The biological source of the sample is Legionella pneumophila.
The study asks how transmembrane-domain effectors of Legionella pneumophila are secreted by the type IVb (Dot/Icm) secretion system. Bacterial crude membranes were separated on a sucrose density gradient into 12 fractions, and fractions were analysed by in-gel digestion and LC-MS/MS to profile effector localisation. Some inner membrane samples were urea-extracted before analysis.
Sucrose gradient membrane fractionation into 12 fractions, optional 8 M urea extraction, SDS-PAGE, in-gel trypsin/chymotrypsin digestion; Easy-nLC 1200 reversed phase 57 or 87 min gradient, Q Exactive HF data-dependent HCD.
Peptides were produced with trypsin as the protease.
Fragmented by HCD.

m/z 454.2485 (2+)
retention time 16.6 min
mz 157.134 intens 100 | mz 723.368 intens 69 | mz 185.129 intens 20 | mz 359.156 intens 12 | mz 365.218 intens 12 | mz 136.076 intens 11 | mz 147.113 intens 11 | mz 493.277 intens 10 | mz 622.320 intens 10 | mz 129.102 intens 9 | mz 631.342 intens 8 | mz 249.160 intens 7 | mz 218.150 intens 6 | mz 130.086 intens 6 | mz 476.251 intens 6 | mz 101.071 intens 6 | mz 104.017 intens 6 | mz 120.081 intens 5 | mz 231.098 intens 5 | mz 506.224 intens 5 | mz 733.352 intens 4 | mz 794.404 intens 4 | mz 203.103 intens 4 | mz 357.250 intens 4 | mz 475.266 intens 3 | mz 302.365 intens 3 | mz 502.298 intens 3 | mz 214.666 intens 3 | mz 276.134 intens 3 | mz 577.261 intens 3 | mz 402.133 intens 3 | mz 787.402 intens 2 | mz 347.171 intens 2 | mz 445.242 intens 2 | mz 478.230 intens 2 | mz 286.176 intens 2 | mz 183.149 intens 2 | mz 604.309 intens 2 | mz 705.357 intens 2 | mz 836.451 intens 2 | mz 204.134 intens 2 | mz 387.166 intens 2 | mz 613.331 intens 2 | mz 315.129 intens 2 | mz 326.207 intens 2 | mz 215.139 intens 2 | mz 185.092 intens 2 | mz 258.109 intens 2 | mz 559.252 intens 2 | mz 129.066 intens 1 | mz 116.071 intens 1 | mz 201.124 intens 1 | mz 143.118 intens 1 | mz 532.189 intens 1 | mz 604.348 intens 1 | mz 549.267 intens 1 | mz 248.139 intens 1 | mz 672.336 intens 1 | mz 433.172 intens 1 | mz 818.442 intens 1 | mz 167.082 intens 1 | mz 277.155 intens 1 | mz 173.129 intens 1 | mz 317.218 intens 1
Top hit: AITEQFAK
Confidence: high
Other candidates: n/a
Modified residues: none | Precursor mass error: +1.5 ppm | Intensity explained: 78% | Order not shown by the fragments: none
Peak annotations: imm. Q = 101.07, imm. F = 120.08, y1-H2O = 129.10, y1-NH3 = 130.09, y1 = 147.11, a2 = 157.13, b2 = 185.13, y2-NH3 = 201.12, int. TE-CO = 203.10, int. IT = 215.14, y2 = 218.15, int. TE = 231.10, int. QF-CO = 248.14, int. EQ = 258.11, int. QF = 276.13, b3 = 286.18, int. QFA = 347.17, int. TEQ = 359.16, y3 = 365.22, p-H2O++ = 445.24, y4-H2O = 475.27, y4-NH3 = 476.25, y4 = 493.28, int. TEQF = 506.22, y5-H2O = 604.31, y5 = 622.32, b6-H2O = 672.34, y6-H2O = 705.36, y6 = 723.37, y7-H2O = 818.44, y7 = 836.45